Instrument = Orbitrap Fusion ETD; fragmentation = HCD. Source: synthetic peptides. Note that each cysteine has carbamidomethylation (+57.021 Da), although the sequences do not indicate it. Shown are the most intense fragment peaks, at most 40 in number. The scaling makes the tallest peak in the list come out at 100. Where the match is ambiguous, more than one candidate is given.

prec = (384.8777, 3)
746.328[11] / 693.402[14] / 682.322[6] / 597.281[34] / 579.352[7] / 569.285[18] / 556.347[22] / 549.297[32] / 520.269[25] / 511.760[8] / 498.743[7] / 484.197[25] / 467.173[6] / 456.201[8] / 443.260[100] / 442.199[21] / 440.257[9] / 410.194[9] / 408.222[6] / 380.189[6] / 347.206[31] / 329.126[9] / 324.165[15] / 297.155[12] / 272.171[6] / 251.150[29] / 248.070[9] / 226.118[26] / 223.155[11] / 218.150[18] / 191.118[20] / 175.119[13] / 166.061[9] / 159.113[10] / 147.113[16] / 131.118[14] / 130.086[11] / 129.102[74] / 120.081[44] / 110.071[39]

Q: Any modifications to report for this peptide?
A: No.

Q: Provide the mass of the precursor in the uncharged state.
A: A neutral mass of 1151.611 Da follows from (m/z − 1.00728) × 3.

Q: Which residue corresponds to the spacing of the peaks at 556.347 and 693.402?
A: Gap 137.055: histidine (H), residue mass 137.059.

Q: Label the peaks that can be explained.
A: 110.071 [H immonium], 129.102 [y1-H2O+], 130.086 [y1-NH3+], 147.113 [y1+], 218.150 [y2+], 223.155 [internal HI-CO], 226.118 [internal PQ], 248.070 [internal CS], 251.150 [internal HI], 297.155 [internal PQA], 324.165 [internal SVH], 347.206 [y6++], 440.257 [y8++], 443.260 [y4+], 484.197 [internal CSVH], 511.760 [y9-NH3++], 520.269 [y9++], 556.347 [y5+], 569.285 [a5+], 597.281 [b5+], 693.402 [y6+]

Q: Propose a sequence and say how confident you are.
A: LCSVHIPQAK [firm]